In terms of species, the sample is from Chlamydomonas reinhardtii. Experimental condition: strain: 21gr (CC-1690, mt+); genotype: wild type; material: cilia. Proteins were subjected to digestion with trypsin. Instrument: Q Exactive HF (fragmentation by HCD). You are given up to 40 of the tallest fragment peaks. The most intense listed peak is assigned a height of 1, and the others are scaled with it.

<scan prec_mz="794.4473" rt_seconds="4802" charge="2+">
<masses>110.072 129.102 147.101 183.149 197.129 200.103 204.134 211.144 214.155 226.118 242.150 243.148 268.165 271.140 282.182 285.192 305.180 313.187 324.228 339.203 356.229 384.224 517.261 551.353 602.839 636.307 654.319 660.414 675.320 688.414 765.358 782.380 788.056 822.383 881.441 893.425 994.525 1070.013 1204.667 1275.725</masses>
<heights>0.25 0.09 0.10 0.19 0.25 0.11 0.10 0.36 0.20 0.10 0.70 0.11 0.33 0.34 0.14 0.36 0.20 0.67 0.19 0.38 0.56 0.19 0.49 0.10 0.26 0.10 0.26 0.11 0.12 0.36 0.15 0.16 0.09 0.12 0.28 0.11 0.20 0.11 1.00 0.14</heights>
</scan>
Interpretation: AGLAAPLLVQHPDTGK (firm, 99%)
Molecular formula: C71H118N20O21; Calculated monoisotopic mass: 1586.8780 Da; Bonds covered: 10 of 15; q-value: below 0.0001; Residues whose order the peaks leave open: A1-L3, P6-L7, P12-D13, G15-K16
Assigned peaks: {"204.134": "y2", "305.180": "y3", "517.261": "y5", "654.319": "y6", "782.380": "y7", "881.441": "y8", "994.525": "y9", "1204.667": "y11", "602.839": "y11(2+)", "242.150": "b3", "313.187": "b4", "384.224": "b5", "129.102": "y1-H2O", "636.307": "y6-H2O", "765.358": "y7-NH3", "214.155": "a3", "285.192": "a4", "356.229": "a5", "183.149": "internal-PL-CO", "211.144": "internal-PL", "282.182": "internal-APL", "324.228": "internal-PLL", "551.353": "internal-PLLVQ", "688.414": "internal-PLLVQH", "110.072": "immonium H"}